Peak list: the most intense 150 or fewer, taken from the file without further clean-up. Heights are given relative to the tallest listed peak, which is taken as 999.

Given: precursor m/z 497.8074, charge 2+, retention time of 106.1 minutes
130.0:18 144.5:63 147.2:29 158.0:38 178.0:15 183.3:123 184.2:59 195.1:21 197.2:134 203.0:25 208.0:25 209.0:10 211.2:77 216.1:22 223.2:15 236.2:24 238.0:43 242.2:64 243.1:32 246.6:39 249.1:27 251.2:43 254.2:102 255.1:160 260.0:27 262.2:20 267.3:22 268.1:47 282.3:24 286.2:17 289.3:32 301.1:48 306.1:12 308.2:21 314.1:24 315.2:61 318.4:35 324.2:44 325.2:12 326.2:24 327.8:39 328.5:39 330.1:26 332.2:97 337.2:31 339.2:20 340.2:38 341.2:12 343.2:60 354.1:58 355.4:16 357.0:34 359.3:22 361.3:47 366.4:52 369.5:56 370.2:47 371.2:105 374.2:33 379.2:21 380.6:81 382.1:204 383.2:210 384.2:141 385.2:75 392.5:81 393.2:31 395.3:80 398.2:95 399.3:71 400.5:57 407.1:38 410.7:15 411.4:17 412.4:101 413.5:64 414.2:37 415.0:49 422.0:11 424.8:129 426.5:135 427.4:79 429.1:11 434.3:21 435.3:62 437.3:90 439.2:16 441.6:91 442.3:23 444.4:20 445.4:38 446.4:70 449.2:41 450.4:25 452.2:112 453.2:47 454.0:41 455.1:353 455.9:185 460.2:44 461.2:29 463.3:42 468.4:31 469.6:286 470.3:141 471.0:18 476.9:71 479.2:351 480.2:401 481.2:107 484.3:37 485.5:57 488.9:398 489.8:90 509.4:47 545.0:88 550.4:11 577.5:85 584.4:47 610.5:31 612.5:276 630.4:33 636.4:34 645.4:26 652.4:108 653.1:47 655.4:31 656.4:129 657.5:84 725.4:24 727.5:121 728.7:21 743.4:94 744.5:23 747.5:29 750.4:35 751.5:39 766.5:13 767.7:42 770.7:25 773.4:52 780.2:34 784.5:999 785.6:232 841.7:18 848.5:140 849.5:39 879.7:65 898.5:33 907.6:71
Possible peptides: {"PIGDLRPVK": "near certain"}
Elemental formula: C45H79N13O12; Monoisotopic mass: 993.5971 Da; Error: +3.1 ppm; Share of listed intensity explained: 27%; Backbone bonds with an ion: 5 of 8; From protein: Intercellular adhesion molecule 1 (ICAM1, P33729); Position in protein: 436-444; Taxon: Canis lupus; Peptide ends: one end was not made by the enzyme; Order not fixed by the main ion series: P1-I2, L5-R6, P7-V8
Annotated peaks:
147.2  y1
343.2  y3
612.5  y5
727.5  y6
784.5  y7
211.2  b2
383.2  b4
652.4  b6
848.5  b8
424.8  b8^2
326.2  y3-NH3
183.3  a2
488.9  parent-H2O^2
728.7  y6+i
785.6  y7+i
849.5  b8+i

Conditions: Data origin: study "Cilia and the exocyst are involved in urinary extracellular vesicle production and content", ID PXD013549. The sample was obtained from Canis lupus familiaris. Sample conditions: strain: MDCK; material: extracellular vesicles from conditioned medium; medium: MEM with 5% exosome-depleted FBS; extract: ultracentrifugation pellet, tryptic digest. Protein digestion was performed with trypsin. The measurements were made on LTQ Orbitrap Elite. Fragments were measured at unit resolution, so match them within 0.5 m/z.